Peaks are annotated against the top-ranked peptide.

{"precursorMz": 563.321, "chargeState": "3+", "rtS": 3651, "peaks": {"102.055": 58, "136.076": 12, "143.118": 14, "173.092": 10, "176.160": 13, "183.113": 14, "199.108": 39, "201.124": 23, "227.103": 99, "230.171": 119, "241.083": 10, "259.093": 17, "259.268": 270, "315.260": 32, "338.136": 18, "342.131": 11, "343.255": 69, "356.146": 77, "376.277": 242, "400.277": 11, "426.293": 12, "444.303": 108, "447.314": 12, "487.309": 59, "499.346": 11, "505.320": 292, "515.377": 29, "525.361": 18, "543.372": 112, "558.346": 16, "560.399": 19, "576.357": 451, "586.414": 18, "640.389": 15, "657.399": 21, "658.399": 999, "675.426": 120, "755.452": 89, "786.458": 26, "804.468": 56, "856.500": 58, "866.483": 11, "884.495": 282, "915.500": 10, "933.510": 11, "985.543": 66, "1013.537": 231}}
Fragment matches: 376.277 y1 +K[TMT6plex] | 505.320 y2 +E | 576.357 y3 +A | 675.426 y4 +V | 804.468 y5 +E | 933.510 y6 +E | 343.255 b1 +[TMT6plex]-I | 444.303 b2 +T | 543.372 b3 +V | 658.399 b4 +D | 755.452 b5 +P | 884.495 b6 +E | 1013.537 b7 +E | 487.309 y2-H2O | 558.346 y3-H2O | 786.458 y5-H2O | 915.500 y6-H2O | 426.293 b2-H2O | 525.361 b3-H2O | 640.389 b4-H2O | 866.483 b6-H2O | 315.260 a1 | 515.377 a3 | 856.500 a6 | 985.543 a7 | 183.113 int TV-H2O | 199.108 int PE-CO | 201.124 int TV | 227.103 int PE | 241.083 int EE-H2O | 259.093 int EE | 338.136 int PEE-H2O | 342.131 int DPE | 356.146 int PEE | 102.055 Imm-E | 230.171 whole tag
Peptide call: [TMT6plex]-ITVDPEEVAEK[TMT6plex] (near certain, 99%)
PTMs: a TMT 6/10/11-plex tag on the N-terminus and a TMT 6/10/11-plex tag on K11
Chemical formula: C69[13C]8H128N14[15N]2O25
Monoisotopic mass: 1686.9446 Da
Cleavages seen: 10 of 10
Protein match: Bifunctional malic/malolactic enzyme (ytsJ, O34962)
Residues the ladder does not order: none

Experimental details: The specimen is from Bacillus subtilis PY79. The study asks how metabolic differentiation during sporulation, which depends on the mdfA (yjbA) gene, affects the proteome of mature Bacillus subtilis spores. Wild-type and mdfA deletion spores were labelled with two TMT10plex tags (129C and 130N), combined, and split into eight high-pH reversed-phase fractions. Conditions of this sample: strain: PY79; material: mature spores; extract: high pH reversed-phase peptide fraction; fraction: 1. Cleaved with trypsin. The instrument used was Orbitrap Fusion.